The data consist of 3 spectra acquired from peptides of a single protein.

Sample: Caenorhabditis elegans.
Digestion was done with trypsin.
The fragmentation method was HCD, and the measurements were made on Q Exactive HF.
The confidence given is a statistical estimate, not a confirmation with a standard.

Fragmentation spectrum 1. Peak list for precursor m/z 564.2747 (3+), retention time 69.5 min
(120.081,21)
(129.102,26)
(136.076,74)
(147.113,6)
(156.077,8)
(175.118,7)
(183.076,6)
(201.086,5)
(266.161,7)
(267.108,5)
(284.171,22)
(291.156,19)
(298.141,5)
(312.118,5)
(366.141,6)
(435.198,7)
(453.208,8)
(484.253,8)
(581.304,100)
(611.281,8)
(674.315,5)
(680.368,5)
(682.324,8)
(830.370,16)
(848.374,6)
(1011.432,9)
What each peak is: 147.113 (y1) | 284.171 (y2) | 484.253 (y4) | 581.304 (y5) | 291.156 (y5++) | 680.368 (y6) | 201.086 (b2) | 848.374 (b8) | 1011.432 (b9) | 129.102 (y1-H2O) | 266.161 (y2-H2O) | 183.076 (b2-H2O) | 312.118 (b3-H2O) | 830.370 (b8-H2O) | 267.108 (int. EH) | 298.141 (int. PAE) | 435.198 (int. PAEH) | 120.081 (imm F) | 136.076 (imm Y)
Possible peptides:
1) EAEAKGDFYVPAEHK | secure

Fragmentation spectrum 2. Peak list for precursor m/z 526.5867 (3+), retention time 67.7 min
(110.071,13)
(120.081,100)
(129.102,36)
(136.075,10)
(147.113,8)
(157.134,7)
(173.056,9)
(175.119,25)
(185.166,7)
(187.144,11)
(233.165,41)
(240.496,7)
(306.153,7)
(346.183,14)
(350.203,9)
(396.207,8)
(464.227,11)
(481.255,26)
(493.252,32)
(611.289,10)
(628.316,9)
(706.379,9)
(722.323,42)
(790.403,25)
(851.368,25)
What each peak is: 175.119 (y1) | 346.183 (y3) | 493.252 (y4) | 722.323 (y7) | 851.368 (y8) | 481.255 (b4) | 628.316 (b5) | 464.227 (b4-NH3) | 611.289 (b5-NH3) | 306.153 (b5-NH3++) | 173.056 (int. GD) | 110.071 (imm H) | 120.081 (imm F)
Possible peptides:
1) KTNHFVEGGDFGNR | secure

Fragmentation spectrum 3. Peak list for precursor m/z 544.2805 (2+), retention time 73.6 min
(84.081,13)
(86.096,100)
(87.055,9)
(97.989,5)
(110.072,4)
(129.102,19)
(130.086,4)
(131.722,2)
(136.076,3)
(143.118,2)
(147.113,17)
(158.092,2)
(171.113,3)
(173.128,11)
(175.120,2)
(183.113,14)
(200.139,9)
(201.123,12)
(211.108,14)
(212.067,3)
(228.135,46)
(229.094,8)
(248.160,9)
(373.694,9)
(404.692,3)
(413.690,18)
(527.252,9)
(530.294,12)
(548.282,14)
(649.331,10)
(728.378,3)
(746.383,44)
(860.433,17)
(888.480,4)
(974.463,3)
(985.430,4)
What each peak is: 147.113 (y1) | 248.160 (y2) | 548.282 (y5) | 649.331 (y6) | 746.383 (y7) | 373.694 (y7++) | 860.433 (y8) | 974.463 (y9) | 228.135 (b2) | 129.102 (y1-H2O) | 130.086 (y1-NH3) | 728.378 (y7-H2O) | 211.108 (b2-NH3) | 200.139 (a2) | 229.094 (int. NN) | 84.081 (imm K-NH3) | 86.096 (imm L/I) | 87.055 (imm N)
Possible peptides:
1) LNNPTGGWTK | secure

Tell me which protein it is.
Large ribosomal subunit protein uL30 (rpl-7, O01802).

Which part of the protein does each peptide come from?
EAEAKGDFYVPAEHK (70-84), LNNPTGGWTK (209-218), KTNHFVEGGDFGNR (219-232).

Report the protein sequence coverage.
16% (39 of 244 residues).